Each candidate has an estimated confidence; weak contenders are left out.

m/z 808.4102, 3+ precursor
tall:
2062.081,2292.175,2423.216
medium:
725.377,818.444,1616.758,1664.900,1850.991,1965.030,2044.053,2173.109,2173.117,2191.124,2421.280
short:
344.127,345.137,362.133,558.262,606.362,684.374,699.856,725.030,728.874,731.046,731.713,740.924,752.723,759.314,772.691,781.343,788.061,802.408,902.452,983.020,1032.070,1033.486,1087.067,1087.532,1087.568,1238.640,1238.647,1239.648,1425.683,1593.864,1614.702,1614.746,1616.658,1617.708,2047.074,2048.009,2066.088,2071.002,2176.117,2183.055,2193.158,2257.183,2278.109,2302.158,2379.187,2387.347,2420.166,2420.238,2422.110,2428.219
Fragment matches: 606.362 = y5, 818.444 = y7 +PD, 1238.640 = y10 +YEK, 1593.864 = y13 +NIK, 1664.900 = y14 +A, 1850.991 = y15 +W, 1965.030 = y16 +N, 983.020 = y16++, 2062.081 = y17 +P, 2191.124 = y18 +E, 731.046 = y18+++, 2292.175 = y19 +T, 759.314 = b6, 2044.053 = y17-H2O, 2173.109 = y18-H2O, 1087.067 = y18-H2O++, 344.127 = b3-H2O, 802.408 = parent-H2O+++, 2423.216 = parent, 1087.568 = y18-H2O++ iso1, 1239.648 = y10 iso1
Proposed sequence: MTEPNWANIKYEKPDFQAIK [near certain]
Calculated monoisotopic mass: 2422.1991 Da; Precursor error: +4.0 ppm; Backbone bonds with an ion: 10 of 19; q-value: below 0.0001; Source protein: Fe-S cluster assembly protein SufB (sufB, A0A3M7LDS8)

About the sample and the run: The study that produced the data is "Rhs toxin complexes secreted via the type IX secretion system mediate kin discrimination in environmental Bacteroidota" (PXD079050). In terms of species, the sample is from Chryseobacterium nematophagum. Digestion enzyme: trypsin. The instrument was timsTOF HT.